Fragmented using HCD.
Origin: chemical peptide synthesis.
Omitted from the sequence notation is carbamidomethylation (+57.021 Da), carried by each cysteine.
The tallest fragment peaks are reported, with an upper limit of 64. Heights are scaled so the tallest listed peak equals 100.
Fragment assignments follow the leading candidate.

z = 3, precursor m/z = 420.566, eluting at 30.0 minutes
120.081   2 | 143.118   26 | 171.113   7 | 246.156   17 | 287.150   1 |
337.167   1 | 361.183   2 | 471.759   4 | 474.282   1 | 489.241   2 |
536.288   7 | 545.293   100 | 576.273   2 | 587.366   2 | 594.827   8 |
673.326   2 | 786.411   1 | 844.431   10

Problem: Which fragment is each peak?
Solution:
120.081: imm. F
143.118: a2
171.113: b2
246.156: y2
337.167: y6++
361.183: y3
471.759: y8++
474.282: b4
489.241: y4
536.288: y9-H2O++
545.293: y9++
576.273: y5
587.366: b5
594.827: y10++
673.326: y6
786.411: y7

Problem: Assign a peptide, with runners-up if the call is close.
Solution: AVFRLPSQDAR
Confidence: high, 99%

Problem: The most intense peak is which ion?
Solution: The ion observed at m/z 545.293 is y9++. It represents the last 9 residues (FRLPSQDAR), charge 2+.

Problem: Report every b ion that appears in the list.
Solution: b2, b4 and b5.

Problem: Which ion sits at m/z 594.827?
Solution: m/z 594.827, ion y10++, the last 10 residues (VFRLPSQDAR), charge 2+.

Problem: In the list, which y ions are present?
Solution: y2, y3, y4, y5, y6, y7, y8, y9 and y10.